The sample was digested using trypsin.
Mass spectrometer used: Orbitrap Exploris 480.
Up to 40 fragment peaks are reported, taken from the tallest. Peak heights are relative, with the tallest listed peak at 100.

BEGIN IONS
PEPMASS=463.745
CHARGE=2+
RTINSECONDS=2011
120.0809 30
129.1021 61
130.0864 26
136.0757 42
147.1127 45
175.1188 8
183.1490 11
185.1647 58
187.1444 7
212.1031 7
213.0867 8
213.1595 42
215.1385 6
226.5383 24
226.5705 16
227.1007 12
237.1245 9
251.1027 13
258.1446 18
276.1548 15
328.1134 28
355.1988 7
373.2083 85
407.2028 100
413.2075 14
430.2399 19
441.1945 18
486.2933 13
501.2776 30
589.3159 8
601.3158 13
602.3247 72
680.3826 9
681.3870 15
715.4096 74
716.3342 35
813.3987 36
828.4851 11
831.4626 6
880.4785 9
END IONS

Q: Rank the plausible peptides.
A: LPDDIPEK
How sure: 0.99

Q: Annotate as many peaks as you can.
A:
* 147.1127 = y1
* 276.1548 = y2
* 373.2083 = y3
* 486.2933 = y4
* 601.3158 = y5
* 813.3987 = y7
* 407.2028 = y7++
* 441.1945 = b4
* 129.1021 = y1-H2O
* 130.0864 = y1-NH3
* 258.1446 = y2-H2O
* 355.1988 = y3-H2O
* 183.1490 = a2
* 328.1134 = internal PDD

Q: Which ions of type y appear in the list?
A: y1, y2, y3, y4, y5 and y7.